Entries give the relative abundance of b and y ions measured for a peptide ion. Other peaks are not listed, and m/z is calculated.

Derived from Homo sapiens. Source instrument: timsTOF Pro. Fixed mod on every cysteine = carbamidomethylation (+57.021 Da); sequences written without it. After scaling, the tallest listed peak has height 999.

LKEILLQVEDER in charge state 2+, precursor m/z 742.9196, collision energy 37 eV
242.186	309 <b2>
304.162	335 <y2>
371.229	220 <b3>
419.188	484 <y3>
484.313	240 <b4>
548.231	169 <y4>
597.397	176 <b5>
647.299	42 <y5>
710.481	252 <b6>
775.358	654 <y6>
838.540	276 <b7>
888.442	999 <y7>
937.608	48 <b8>
1001.526	379 <y8>
1066.651	99 <b9>
1114.610	208 <y9>
1181.678	20 <b10>
1243.653	293 <y10>
1310.720	117 <b11>
1371.748	133 <y11>

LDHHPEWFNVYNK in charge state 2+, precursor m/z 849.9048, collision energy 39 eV
366.177	388 <b3>
424.219	940 <y3>
503.236	999 <b4>
637.330	247 <y5>
729.331	247 <b6>
970.478	881 <y7>
1099.521	517 <y8>
1176.522	611 <b9>
1196.573	987 <y9>
1275.591	987 <b10>
1333.632	694 <y10>
1585.718	106 <y12>

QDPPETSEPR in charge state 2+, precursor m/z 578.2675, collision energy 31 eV
341.146	699 <b3>
488.246	942 <y4>
589.294	731 <y5>
668.289	999 <b6>
815.389	552 <y7>
912.442	503 <y8>

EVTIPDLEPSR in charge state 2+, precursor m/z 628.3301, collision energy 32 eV
229.118	303 <b2>
330.166	501 <b3>
359.204	221 <y3>
488.246	359 <y4>
601.330	273 <y5>
716.357	187 <y6>
813.410	999 <y7>
926.494	217 <y8>
1027.542	236 <y9>

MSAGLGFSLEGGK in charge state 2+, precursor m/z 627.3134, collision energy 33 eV
503.282	441 <y5>
590.314	370 <y6>
737.383	533 <y7>
794.404	999 <y8>
864.428	142 <b9>
907.488	279 <y9>
964.510	196 <y10>
1035.547	96 <y11>
1122.579	150 <y12>

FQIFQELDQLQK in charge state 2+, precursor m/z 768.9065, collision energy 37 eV
276.134	912 <b2>
388.255	610 <y3>
389.218	563 <b3>
516.314	691 <y4>
536.287	657 <b4>
631.341	650 <y5>
664.345	409 <b5>
744.425	637 <y6>
793.388	630 <b6>
873.468	912 <y7>
906.472	436 <b7>
1001.526	999 <y8>
1021.499	711 <b8>
1148.595	670 <y9>
1261.679	503 <y10>
1262.642	349 <b10>

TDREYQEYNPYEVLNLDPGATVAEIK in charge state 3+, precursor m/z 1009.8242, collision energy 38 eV
373.183	309 <b3>
460.277	852 <y4>
600.252	309 <b9^2+>
614.333	244 <y12^2+>
660.393	331 <y6>
665.289	419 <b5>
670.875	336 <y13^2+>
730.310	617 <b11^2+>
788.451	354 <y8>
794.831	635 <b12^2+>
844.365	806 <b13^2+>
885.504	253 <y9>
900.907	999 <b14^2+>
914.988	879 <y17^2+>
922.390	350 <b7>
957.929	451 <b15^2+>
972.010	331 <y18^2+>
1000.531	276 <y10>
1014.471	400 <b16^2+>
1071.984	341 <b17^2+>
1085.453	281 <b8>
1113.615	106 <y11>
1199.496	262 <b9>
1227.658	354 <y12>
1284.598	534 <b22^2+>
1384.638	433 <b24^2+>
1439.810	267 <y14>
1459.612	382 <b11>
1588.655	359 <b12>

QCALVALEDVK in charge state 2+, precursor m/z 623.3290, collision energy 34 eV
361.208	887 <y3>
490.251	415 <y4>
603.335	943 <y5>
674.372	640 <y6>
773.440	752 <y7>
885.450	999 <b8>
886.524	707 <y8>
957.562	977 <y9>

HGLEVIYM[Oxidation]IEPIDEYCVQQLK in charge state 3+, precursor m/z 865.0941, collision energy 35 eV
260.197	373 <y2>
388.255	351 <y3>
406.719	307 <b7^2+>
437.214	370 <b4>
480.236	399 <b8^2+>
516.314	249 <y4>
536.283	263 <b5>
536.778	600 <b9^2+>
591.777	457 <y9^2+>
601.300	417 <b10^2+>
615.382	907 <y5>
649.367	999 <b6>
696.845	677 <y11^2+>
761.366	351 <y12^2+>
775.413	384 <y6>
812.430	677 <b7>
891.426	260 <y14^2+>
938.476	256 <y7>
959.466	695 <b8>
1039.484	410 <b17^2+>
1067.519	274 <y8>
1072.550	395 <b9>
1167.543	168 <b19^2+>
1182.546	241 <y9>
1201.592	582 <b10>
1392.683	183 <y11>
1526.756	124 <b13>

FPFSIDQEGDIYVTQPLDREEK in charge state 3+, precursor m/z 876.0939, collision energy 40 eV
245.128	113 <b2>
276.155	175 <y2>
392.197	238 <b3>
405.198	98 <y3>
443.735	465 <y7^2+>
479.229	144 <b4>
507.764	144 <y8^2+>
558.288	328 <y9^2+>
561.299	309 <y4>
592.313	222 <b5>
607.822	361 <y10^2+>
676.326	236 <y5>
689.354	214 <y11^2+>
707.340	294 <b6>
745.896	153 <y12^2+>
789.410	144 <y6>
803.410	54 <y13^2+>
831.920	102 <y14^2+>
835.398	290 <b7>
886.463	729 <y7>
896.442	120 <y15^2+>
960.471	292 <y16^2+>
964.441	98 <b8>
1014.521	406 <y8>
1017.984	567 <y17^2+>
1021.463	80 <b9>
1074.526	223 <y18^2+>
1111.542	73 <b19^2+>
1115.569	999 <y9>
1118.042	493 <y19^2+>
1136.490	473 <b10>
1176.063	170 <b20^2+>
1191.577	381 <y20^2+>
1214.638	140 <y10>
1240.103	56 <y21^2+>
1240.584	104 <b21^2+>
1249.573	368 <b11>
1377.701	45 <y11>
1412.637	138 <b12>
1490.785	61 <y12>
1511.705	43 <b13>
1605.812	61 <y13>
1612.753	44 <b14>
1662.833	10 <y14>